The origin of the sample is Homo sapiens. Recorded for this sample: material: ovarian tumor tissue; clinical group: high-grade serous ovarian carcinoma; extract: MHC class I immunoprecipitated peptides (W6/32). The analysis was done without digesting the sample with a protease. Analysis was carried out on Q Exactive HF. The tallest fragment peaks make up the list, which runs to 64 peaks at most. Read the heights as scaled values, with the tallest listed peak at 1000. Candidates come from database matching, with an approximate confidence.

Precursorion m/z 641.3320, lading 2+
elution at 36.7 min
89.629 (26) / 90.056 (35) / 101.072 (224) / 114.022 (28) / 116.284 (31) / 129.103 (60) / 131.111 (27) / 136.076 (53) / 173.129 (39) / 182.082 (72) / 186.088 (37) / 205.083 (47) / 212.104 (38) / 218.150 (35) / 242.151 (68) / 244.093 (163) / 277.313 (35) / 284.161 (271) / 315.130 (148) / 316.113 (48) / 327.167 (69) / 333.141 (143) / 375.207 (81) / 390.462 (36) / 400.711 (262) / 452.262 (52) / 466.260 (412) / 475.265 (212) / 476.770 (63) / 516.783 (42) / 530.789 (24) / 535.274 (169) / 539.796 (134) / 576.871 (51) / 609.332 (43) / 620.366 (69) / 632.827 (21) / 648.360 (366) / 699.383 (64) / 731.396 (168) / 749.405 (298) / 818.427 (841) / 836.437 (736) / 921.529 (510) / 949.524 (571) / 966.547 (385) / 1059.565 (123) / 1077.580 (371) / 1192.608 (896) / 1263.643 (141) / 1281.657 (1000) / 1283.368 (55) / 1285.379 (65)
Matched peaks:
90.056  y1
205.083  y2
333.141  y3
535.274  b5
648.360  b6
749.405  b7
375.207  b7++
836.437  b8
949.524  b9
475.265  b9++
1077.580  b10
1192.608  b11
315.130  y3-H2O
316.113  y3-NH3
731.396  b7-H2O
818.427  b8-H2O
466.260  b9-H2O++
1059.565  b10-H2O
620.366  a6
921.529  a9
1281.657  precursor
242.151  internal LQ
244.093  internal QD
101.072  immonium Q
Ranking:
#1 SPRGHLTSLQDA (near certain)
Monoisotopic mass: 1280.6473 Da; Precursor error: +1.7 ppm; Bond coverage: 7 of 11; Protein: Chaperone Ric-8A (RIC8A, Q9NPQ8); Protein's organism: Homo sapiens